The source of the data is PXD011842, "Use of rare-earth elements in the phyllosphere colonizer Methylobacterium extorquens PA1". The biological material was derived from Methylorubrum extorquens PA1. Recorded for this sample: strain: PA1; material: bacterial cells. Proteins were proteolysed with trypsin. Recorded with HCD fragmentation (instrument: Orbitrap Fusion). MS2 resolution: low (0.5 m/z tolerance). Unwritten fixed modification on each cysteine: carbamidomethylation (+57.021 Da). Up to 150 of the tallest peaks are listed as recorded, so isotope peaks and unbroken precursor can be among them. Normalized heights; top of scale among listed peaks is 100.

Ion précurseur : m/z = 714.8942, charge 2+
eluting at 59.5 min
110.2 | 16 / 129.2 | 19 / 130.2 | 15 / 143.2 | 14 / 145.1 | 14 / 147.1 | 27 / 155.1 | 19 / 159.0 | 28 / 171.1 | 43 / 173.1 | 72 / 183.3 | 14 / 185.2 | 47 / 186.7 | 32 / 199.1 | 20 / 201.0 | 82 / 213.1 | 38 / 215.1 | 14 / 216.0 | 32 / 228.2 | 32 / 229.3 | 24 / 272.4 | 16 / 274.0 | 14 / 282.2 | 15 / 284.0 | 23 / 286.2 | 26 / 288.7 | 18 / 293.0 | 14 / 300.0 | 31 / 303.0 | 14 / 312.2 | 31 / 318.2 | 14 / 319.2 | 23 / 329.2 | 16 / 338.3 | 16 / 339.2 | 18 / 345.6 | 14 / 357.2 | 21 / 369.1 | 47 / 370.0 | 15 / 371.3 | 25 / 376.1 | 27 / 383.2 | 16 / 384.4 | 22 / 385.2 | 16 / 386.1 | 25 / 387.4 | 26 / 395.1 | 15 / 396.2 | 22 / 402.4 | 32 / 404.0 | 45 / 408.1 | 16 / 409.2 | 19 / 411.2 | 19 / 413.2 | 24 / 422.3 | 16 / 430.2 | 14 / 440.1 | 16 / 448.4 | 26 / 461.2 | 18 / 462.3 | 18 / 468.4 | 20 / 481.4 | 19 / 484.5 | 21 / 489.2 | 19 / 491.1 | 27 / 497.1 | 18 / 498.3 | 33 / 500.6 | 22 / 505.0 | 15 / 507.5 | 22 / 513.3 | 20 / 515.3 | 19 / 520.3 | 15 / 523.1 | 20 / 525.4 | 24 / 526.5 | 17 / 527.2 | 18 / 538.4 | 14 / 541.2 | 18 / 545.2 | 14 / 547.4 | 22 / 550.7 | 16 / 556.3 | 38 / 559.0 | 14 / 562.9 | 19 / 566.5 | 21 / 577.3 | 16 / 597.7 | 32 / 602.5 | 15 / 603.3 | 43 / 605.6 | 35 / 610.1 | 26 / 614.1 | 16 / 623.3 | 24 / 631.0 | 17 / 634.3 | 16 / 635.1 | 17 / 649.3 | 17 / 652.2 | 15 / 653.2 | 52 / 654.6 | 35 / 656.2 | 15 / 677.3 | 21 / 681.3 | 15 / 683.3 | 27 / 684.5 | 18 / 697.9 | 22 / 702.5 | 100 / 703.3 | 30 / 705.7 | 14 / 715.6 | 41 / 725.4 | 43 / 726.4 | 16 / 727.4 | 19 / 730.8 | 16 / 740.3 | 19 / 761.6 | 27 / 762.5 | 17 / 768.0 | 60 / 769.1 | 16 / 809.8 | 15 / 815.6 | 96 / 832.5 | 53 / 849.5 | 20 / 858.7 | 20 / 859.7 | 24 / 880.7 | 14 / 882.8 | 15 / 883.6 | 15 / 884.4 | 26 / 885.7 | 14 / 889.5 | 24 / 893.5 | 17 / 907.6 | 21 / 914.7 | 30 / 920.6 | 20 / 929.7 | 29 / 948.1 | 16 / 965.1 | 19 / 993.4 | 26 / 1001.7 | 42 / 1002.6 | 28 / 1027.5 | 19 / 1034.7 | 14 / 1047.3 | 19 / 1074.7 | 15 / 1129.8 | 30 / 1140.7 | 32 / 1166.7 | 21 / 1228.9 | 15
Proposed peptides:
1. AEVQSVIVNISGGR [near certain]
Modified residues: none | Error: +0.4 ppm | Share of listed intensity explained: 21% | Bond coverage: 10 of 13 | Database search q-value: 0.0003 | Taxon: Methylorubrum extorquens | Precursor neutral mass: 1427.774 Da | Order not fixed by the main ion series: A1-E2, G12-R14
Peak identities:
y4: 376.1
y5: 489.2
y6: 603.3
y7: 702.5
y8: 815.6
y9: 914.7
y10: 1001.7
y11: 1129.8
y12: 1228.9
b2: 201.0
b3: 300.0
b5: 515.3
b7: 727.4
b11: 1140.7
b3-H2O: 282.2
b5-NH3: 498.3
a2: 173.1
y7 isotope: 703.3
y10 isotope: 1002.6